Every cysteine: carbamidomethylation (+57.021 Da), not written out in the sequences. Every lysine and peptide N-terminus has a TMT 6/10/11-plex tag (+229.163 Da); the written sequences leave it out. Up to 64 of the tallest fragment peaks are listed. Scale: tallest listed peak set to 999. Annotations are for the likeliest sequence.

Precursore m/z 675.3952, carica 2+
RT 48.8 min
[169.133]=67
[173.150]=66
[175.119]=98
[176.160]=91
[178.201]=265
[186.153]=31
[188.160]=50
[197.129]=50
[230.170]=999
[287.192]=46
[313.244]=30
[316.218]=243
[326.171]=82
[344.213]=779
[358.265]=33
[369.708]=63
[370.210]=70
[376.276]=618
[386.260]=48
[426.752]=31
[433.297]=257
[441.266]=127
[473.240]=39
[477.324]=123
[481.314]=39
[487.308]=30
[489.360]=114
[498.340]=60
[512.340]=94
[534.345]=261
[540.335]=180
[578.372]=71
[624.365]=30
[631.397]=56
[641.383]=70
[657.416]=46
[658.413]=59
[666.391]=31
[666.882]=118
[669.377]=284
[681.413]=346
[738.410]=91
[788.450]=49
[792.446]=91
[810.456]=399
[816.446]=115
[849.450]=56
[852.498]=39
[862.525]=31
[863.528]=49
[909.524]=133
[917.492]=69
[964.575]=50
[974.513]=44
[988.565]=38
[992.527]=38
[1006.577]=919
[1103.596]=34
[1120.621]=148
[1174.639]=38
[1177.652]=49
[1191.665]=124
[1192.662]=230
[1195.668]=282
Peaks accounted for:
169.133  PV-CO internal
197.129  PV internal
230.170  tag ion
316.218  a1+
326.171  PVE internal
344.213  b1+
358.265  y1-H2O+
376.276  y1+
433.297  y2+
441.266  b2+
473.240  PVEF internal
512.340  a3+
534.345  y3+
540.335  b3+
641.383  a4+
666.391  precursor-H2O++
666.882  precursor-NH3++
669.377  b4+
681.413  y4+
788.450  a5+
792.446  y5-H2O+
810.456  y5+
816.446  b5+
909.524  y6+
917.492  b6+
974.513  b7+
988.565  y7-H2O+
1006.577  y7+
Proposed sequence: NPVEFTGK (confidence 99%)
Elemental formula: C56[13C]8H102N12[15N]2O17
Calculated monoisotopic mass: 1348.7756 Da
Precursor mass error: +0.1 ppm
Matched intensity: 70%
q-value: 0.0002
Protein: Flavin-containing monooxygenase 5 (Fmo5, P97872)
Protein's organism: Mus musculus
Likely co-fragmented peptide: GVTHNIPLLR (2+, m/z 674.92): y1+ 175.119, b2+ 386.260, b3+ 487.308, y4+ 498.340, b4+ 624.365, b5+ 738.410, y7+ 862.525

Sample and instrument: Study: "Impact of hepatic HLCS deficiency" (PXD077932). Sample source (organism): Mus musculus. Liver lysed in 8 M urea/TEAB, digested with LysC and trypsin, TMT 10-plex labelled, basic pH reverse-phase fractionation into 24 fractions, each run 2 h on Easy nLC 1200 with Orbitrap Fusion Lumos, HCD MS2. Recorded for this sample: run type: fraction series; material: liver; genotype: Hlcs floxed; time: 24 h fasted; tmt mix: eGFP-injected control and iCre-injected Hlcs liver knockout; fraction: 7. Peptides were produced with trypsin as the protease. Instrument: Orbitrap Fusion Lumos, HCD.